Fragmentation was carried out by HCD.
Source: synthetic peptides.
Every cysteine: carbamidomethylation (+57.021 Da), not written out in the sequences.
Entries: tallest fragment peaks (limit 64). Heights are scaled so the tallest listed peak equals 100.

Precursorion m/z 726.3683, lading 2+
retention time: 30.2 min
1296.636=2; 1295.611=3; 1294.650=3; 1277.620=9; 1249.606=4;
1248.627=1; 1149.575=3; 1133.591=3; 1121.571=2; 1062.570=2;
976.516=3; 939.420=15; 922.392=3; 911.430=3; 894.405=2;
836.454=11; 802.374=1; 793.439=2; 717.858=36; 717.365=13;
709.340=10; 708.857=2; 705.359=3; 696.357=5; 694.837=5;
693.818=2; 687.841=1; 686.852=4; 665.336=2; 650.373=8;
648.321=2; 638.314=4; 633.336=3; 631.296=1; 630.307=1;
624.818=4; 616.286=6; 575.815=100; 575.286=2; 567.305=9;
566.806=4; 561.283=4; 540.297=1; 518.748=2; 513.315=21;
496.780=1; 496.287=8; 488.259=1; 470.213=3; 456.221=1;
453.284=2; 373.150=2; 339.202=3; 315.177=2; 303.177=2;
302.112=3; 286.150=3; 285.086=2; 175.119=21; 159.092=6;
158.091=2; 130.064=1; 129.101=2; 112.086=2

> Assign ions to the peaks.
y1 +R 175.119, y2 +Q 303.177, y4 +PL 513.315, y5 +H 650.373, y6 +W 836.454, y7++ +R 496.780, y8++ +S 540.297, y9++ +A 575.815, y10++ +D 633.336, b2 +WD 302.112, b3 +A 373.150, b5 +SR 616.286, b6 +W 802.374, b7 +H 939.420, b7++ 470.213, b8++ +P 518.748, b9 +L 1149.575, b9++ 575.286, b10 +Q 1277.620, y1-NH3 158.091, y2-NH3 286.150, y4-NH3 496.287, y7-NH3++ 488.259, y8-NH3 1062.570, y9-NH3 1133.591, y9-H2O++ 566.806, y9-NH3++ 567.305, y10-NH3 1248.627, y10-NH3++ 624.818, b7-NH3 922.392, b10-H2O++ 630.307, a7 911.430, a9 1121.571, p-H2O++ 717.365, p-NH3++ 717.858, internal ASR 315.177, internal PLQ 339.202, imm(R-NH3) 112.086, imm(W) 159.092

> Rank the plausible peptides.
#1 WDASRWHPLQR, 0.99

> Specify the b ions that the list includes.
b2, b3, b5, b6, b7, b8, b9 and b10.